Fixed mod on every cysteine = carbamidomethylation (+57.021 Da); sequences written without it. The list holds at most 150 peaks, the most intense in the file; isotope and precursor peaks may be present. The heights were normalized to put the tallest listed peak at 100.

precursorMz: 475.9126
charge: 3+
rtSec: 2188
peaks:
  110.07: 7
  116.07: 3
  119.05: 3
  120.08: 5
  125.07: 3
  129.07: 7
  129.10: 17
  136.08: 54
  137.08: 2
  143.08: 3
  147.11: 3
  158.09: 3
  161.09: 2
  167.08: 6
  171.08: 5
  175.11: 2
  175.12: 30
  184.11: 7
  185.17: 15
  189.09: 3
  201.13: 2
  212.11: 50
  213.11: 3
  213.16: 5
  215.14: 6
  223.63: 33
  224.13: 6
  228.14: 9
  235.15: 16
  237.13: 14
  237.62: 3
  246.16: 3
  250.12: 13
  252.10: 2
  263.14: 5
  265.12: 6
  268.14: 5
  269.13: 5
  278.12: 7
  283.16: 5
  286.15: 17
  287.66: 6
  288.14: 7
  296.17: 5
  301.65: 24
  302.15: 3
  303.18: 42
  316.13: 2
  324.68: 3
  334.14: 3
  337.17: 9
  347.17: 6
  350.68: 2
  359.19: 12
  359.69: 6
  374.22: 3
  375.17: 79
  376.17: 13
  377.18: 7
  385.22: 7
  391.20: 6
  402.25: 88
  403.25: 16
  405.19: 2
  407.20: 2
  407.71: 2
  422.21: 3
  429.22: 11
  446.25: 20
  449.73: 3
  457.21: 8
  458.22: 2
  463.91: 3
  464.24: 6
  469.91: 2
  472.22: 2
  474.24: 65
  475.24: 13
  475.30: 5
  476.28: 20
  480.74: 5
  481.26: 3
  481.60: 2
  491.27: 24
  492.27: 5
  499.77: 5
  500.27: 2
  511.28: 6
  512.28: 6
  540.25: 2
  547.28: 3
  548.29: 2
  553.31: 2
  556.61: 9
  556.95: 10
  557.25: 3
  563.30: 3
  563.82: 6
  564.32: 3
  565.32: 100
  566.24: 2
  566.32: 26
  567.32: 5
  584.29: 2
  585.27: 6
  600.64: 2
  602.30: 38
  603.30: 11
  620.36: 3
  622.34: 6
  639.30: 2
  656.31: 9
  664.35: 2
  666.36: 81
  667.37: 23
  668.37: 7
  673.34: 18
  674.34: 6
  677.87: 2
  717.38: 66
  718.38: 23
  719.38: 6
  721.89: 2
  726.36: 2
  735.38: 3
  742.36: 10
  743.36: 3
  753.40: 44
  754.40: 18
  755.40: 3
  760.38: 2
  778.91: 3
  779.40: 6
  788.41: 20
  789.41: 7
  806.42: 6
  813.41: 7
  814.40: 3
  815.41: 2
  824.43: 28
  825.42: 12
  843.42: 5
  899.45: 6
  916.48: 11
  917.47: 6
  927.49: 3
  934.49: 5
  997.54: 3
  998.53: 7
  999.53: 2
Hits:
- PNYVQASTYVQR - 99%
Modifications: none
Chemical formula: C63H96N18O20
Theoretical neutral mass: 1424.7048 Da
Precursor error: +7.8 ppm
Measured neutral mass: 1424.716 Da
Residues the ladder does not order: P1-N2
Identified fragments: immonium Y at 136.08 | immonium Y M+1 at 137.08 | y(1)-17 at 158.09 | internal ST-28 at 161.09 | internal ST-18 at 171.08 | y(1) at 175.12 | a(2) at 184.11 | internal ST at 189.09 | b(2) at 212.11 | b(2) M+1 at 213.11 | internal VQ at 228.14 | internal YV-28 at 235.15 | internal TY-28 at 237.13 | internal NY-28 at 250.12 | internal YV at 263.14 | internal TY at 265.12 | internal NY at 278.12 | y(4)^2+ at 283.16 | y(2)-17 at 286.15 | y(2) at 303.18 | y(5)-18^2+ at 324.68 | a(3) at 347.17 | b(3) at 375.17 | b(3) M+1 at 376.17 | internal NYV at 377.18 | y(3)-17 at 385.22 | internal YVQ at 391.20 | y(3) at 402.25 | y(3) M+1 at 403.25 | a(4) at 446.25 | b(4)-17 at 457.21 | b(4)-17 M+1 at 458.22 | precursor-18^3+ at 469.91 | b(4) at 474.24 | y(4) at 565.32 | y(4) M+1 at 566.32 | y(4) M+2 at 567.32 | b(5)-18 at 584.29 | b(5)-17 at 585.27 | b(5) at 602.30 | b(5) M+1 at 603.30 | b(6)-17 at 656.31 | y(5) at 666.36 | y(5) M+1 at 667.37 | y(5) M+2 at 668.37 | b(6) at 673.34 | b(6) M+1 at 674.34 | y(6)-18 at 735.38 | b(7)-18 at 742.36 | b(7)-18 M+1 at 743.36 | y(6) at 753.40 | y(6) M+1 at 754.40 | y(6) M+2 at 755.40 | b(7) at 760.38 | y(7)-18 at 806.42 | y(7) at 824.43 | b(8)-18 at 843.42 | y(8)-18 at 934.49

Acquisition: This sample is of Homo sapiens origin. Fragmentation by HCD.